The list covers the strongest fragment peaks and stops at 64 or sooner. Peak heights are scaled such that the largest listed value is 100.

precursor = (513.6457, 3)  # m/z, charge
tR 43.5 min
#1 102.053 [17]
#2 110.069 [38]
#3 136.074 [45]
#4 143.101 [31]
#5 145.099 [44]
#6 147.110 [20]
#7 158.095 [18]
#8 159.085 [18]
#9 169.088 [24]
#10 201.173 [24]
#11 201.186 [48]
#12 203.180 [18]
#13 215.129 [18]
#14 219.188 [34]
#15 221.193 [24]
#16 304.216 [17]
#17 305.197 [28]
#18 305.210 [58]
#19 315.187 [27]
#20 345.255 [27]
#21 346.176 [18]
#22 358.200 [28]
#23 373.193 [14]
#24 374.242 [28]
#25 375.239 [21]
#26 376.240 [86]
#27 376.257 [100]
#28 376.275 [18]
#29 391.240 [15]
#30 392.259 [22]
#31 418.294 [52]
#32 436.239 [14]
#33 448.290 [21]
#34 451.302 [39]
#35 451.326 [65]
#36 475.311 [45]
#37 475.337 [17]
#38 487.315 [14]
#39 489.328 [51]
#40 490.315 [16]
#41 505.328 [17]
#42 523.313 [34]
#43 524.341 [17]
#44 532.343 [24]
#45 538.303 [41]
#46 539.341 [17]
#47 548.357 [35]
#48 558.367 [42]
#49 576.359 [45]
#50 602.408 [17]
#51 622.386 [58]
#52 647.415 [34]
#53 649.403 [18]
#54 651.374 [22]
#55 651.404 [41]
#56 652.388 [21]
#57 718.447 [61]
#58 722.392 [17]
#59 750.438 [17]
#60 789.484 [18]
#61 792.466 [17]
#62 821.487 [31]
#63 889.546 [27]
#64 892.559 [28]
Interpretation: [+304.2054]-AVTAAAVIYSLR
Match confidence: firm, 99%
Other contenders: none
Modifications: an iTRAQ 8-plex tag on the N-terminus; Molecular formula: C63[13C]7H119N18[15N]O19; Precursor mass error: +1.2 ppm; Backbone bonds with an ion: 9 of 11; Protein match: 5-oxoprolinase (Ahy_A10g050848, A0A445BAM1); Residues: 1043-1054; Protein's organism: Arachis hypogaea; Precursor neutral mass: 1537.915 Da
Annotated peaks:
#1 102.053 [17] [unknown]
#2 110.069 [38] [unknown]
#3 136.074 [45] [immonium Y]
#4 143.101 [31] [unknown]
#5 145.099 [44] [unknown]
#6 147.110 [20] [unknown]
#7 158.095 [18] [y1-17]
#8 159.085 [18] [unknown]
#9 169.088 [24] [unknown]
#10 201.173 [24] [unknown]
#11 201.186 [48] [unknown]
#12 203.180 [18] [unknown]
#13 215.129 [18] [unknown]
#14 219.188 [34] [unknown]
#15 221.193 [24] [unknown]
#16 304.216 [17] [unknown]
#17 305.197 [28] [unknown]
#18 305.210 [58] [unknown]
#19 315.187 [27] [unknown]
#20 345.255 [27] [unknown]
#21 346.176 [18] [unknown]
#22 358.200 [28] [unknown]
#23 373.193 [14] [unknown]
#24 374.242 [28] [unknown]
#25 375.239 [21] [y3]
#26 376.240 [86] [unknown]
#27 376.257 [100] [b1]
#28 376.275 [18] [unknown]
#29 391.240 [15] [unknown]
#30 392.259 [22] [unknown]
#31 418.294 [52] [unknown]
#32 436.239 [14] [unknown]
#33 448.290 [21] [unknown]
#34 451.302 [39] [unknown]
#35 451.326 [65] [unknown]
#36 475.311 [45] [b2]
#37 475.337 [17] [unknown]
#38 487.315 [14] [unknown]
#39 489.328 [51] [unknown]
#40 490.315 [16] [unknown]
#41 505.328 [17] [unknown]
#42 523.313 [34] [unknown]
#43 524.341 [17] [unknown]
#44 532.343 [24] [unknown]
#45 538.303 [41] [y4]
#46 539.341 [17] [unknown]
#47 548.357 [35] [unknown]
#48 558.367 [42] [b3-18]
#49 576.359 [45] [b3]
#50 602.408 [17] [unknown]
#51 622.386 [58] [unknown]
#52 647.415 [34] [b4]
#53 649.403 [18] [unknown]
#54 651.374 [22] [y5]
#55 651.404 [41] [unknown]
#56 652.388 [21] [unknown]
#57 718.447 [61] [b5]
#58 722.392 [17] [unknown]
#59 750.438 [17] [y6]
#60 789.484 [18] [b6]
#61 792.466 [17] [unknown]
#62 821.487 [31] [y7]
#63 889.546 [27] [unknown]
#64 892.559 [28] [unknown]

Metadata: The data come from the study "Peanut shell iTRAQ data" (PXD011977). Sample species: Arachis hypogaea. Sample conditions: run type: fraction series; material: shell; extract: high-pH reversed-phase peptide fraction; itraq channels: mixed treatment conditions. The proteins were cleaved with trypsin. Instrument used: TripleTOF 5600.